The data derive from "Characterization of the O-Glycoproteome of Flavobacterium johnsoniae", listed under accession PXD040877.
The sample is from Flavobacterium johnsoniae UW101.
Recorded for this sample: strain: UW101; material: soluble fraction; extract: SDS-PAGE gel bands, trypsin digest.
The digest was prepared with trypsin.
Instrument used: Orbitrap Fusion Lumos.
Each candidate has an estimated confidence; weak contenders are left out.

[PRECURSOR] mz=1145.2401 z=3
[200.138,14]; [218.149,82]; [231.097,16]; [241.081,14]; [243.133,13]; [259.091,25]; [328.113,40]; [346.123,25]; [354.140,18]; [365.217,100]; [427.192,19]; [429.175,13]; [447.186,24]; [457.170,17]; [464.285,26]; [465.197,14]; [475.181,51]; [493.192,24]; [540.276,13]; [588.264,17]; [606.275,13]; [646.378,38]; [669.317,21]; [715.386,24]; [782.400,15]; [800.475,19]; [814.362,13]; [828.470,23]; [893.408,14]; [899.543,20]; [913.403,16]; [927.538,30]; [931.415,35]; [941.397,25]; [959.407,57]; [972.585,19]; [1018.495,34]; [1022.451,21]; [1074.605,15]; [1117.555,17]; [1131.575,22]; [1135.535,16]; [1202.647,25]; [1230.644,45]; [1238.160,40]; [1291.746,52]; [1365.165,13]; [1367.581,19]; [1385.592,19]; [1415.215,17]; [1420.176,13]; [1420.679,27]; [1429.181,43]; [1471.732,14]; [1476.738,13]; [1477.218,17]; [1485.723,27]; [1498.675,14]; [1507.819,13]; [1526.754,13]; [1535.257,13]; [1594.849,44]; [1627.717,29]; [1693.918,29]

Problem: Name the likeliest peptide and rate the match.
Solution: EESFITDHPNSQLEIVSTDYRPVAQLVFAK (0.99)

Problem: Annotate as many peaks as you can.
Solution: 365.22 y3 | 218.15 y2 | 959.41 b8 | 1291.75 y11 | 475.18 b4-H2O | 1594.85 y14 | 1429.18 b25++ | 328.11 b3-H2O | 1238.16 y22++ | 646.38 y11++ | 931.42 a8 | 1627.72 b14 | 1693.92 y15 | 1420.68 b25-NH3++ | 1485.72 b26++ | 464.29 y4 | 346.12 b3 | 259.09 b2 | 941.40 b8-H2O | 493.19 b4 | 669.32 PNSQLE internal | 1385.59 b12 | 427.19 PNSQ internal | 1367.58 b12-H2O | 972.59 y9 | 354.14 TDH internal | 1477.22 b26-NH3++ | 588.26 b5-H2O | 231.10 a2 | 465.20 a4 | 1498.68 b13 | 200.14 y2-H2O | 241.08 b2-H2O | 1535.26 b27++ | 1507.82 y13 | 1526.75 b27-NH3++ | 814.36 b14++ | 243.13 LE internal | 606.28 b5 | 1420.18 b25-H2O++ | 540.28 PNSQL internal

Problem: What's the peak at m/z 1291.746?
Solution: m/z 1291.746 corresponds to y11, i.e. the last 11 residues (YRPVAQLVFAK), charge 1+.

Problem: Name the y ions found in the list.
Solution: y2, y3, y4, y9, y11, y13, y14, y15 and y22.